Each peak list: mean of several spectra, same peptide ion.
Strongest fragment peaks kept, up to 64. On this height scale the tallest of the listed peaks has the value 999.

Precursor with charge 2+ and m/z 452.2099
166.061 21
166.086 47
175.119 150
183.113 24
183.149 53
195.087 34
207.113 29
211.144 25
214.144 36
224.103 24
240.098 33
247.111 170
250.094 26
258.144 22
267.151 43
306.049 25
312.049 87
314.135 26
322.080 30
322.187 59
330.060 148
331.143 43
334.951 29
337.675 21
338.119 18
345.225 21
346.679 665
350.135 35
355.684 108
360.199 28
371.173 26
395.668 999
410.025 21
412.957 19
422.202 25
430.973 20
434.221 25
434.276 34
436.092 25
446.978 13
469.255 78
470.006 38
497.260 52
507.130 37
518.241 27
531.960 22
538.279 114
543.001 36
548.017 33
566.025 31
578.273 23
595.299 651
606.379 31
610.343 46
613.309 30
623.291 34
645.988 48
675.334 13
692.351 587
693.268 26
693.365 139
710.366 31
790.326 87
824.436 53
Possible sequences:
1. IPGS[Phospho]FFR - very strong, 99%
Elemental formula: C40H59N10O12P | Intensity explained: 66%
Peak identities:
* 175.12 = y1
* 322.19 = y2
* 469.26 = y3
* 693.27 = y5
* 790.33 = y6
* 395.67 = y6++
* 211.14 = b2
* 538.28 = y4-H3PO4
* 595.30 = y5-H3PO4
* 692.35 = y6-H3PO4
* 346.68 = y6-H3PO4++
* 183.15 = a2
* 322.08 = int. PGS[Phospho]
* 693.37 = y6-H3PO4 isotope

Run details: organism=Escherichia coli. Fragmentation = HCD.